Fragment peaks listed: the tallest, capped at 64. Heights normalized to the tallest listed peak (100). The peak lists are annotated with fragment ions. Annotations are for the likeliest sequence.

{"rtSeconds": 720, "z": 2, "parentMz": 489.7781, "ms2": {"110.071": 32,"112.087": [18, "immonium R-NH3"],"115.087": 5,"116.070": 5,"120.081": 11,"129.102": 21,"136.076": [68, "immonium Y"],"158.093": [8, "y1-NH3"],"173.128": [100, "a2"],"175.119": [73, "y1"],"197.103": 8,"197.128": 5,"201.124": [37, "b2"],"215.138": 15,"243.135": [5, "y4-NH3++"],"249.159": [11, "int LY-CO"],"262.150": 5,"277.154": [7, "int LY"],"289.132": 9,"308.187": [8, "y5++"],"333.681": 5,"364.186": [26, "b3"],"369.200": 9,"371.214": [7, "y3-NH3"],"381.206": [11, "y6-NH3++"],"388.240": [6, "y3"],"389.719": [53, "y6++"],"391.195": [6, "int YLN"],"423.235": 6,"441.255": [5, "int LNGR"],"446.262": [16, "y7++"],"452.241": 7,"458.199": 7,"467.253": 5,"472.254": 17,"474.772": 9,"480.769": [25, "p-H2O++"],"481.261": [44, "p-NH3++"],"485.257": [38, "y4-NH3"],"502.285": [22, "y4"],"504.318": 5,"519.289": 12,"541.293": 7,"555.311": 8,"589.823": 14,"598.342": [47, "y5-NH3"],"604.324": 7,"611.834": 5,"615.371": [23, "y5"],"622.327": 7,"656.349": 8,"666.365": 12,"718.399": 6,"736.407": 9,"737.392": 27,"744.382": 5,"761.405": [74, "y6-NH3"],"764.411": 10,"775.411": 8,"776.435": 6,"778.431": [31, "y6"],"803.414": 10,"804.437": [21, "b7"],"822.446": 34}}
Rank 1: SLYLNGRR
Conf.: very strong
Modifications: none
Chemical formula: C42H71N15O12
Theoretical neutral mass: 977.5407 Da
Bonds covered: 6 of 7
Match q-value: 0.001
From protein: CBM6 domain-containing protein (Amuc_1437, B2UKY6)
Observed mass: 977.542 Da
Order taken from the database: G6-R7

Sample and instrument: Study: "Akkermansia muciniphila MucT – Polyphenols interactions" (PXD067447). Sample: Akkermansia muciniphila ATCC BAA-835. Experimental condition: strain: MucT (ATCC BAA-835); material: cells; medium: basal medium; treatment: vehicle control; time: 21 h. Cleaved with trypsin. The measurements used Orbitrap Exploris 480 as the mass spectrometer and HCD for fragmentation.